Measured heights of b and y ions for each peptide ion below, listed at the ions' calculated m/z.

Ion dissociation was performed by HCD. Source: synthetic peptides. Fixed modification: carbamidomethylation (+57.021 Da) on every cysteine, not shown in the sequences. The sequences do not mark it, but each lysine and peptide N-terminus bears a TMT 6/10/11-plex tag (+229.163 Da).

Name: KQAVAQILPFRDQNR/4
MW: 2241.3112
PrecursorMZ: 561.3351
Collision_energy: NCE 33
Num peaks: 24
175.119 30 y1+
289.162 2 y2+
294.218 18 b1++
358.247 10 b2++
393.766 18 b3++
417.220 36 y3+
443.300 24 b4++
466.738 6 y7++
478.818 21 b5++
532.247 8 y4+
542.848 100 b6++
571.031 4 b11+++
579.823 4 y9++
587.428 3 b1+
599.390 58 b7++
609.373 55 b12+++
643.852 5 y10++
652.059 5 b13+++
655.932 16 b8++
679.370 12 y11++
690.074 16 b14+++
728.905 11 y12++
764.423 13 y13++
828.452 6 y14++

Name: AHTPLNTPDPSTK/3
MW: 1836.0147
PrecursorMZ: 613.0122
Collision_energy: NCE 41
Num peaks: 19
219.637 7 b2++
270.161 10 b3++
301.207 21 b1+
318.687 5 b4++
331.208 14 y4++
375.229 8 b5++
376.276 21 y1+
388.721 1 y5++
432.250 5 b6++
438.266 39 b2+
477.323 27 y2+
539.314 46 b3+
564.355 35 y3+
636.367 2 b4+
661.408 100 y4+
749.451 8 b5+
776.435 8 y5+
863.494 7 b6+
873.488 11 y6+

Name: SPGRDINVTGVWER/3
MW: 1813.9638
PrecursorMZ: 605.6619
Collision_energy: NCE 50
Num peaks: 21
175.119 100 y1+
304.162 9 y2+
314.192 4 b4++
317.202 64 b1+
371.706 17 b5++
428.248 3 b6++
471.276 24 b3+
485.269 18 b7++
490.241 8 y3+
534.804 2 b8++
589.309 3 y4+
613.838 9 b10++
627.378 3 b4+
646.331 14 y5+
747.378 12 y6+
846.447 7 y7+
960.490 7 y8+
969.531 5 b7+
1073.574 6 y9+
1188.601 4 y10+
1226.669 3 b10+

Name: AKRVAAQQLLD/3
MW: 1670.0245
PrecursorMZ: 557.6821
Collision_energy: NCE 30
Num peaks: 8
134.045 4 y1+
247.129 25 y2+
492.840 2 b5++
528.358 2 b6++
592.387 14 b7++
656.417 100 b8++
712.959 89 b9++
769.501 5 b10++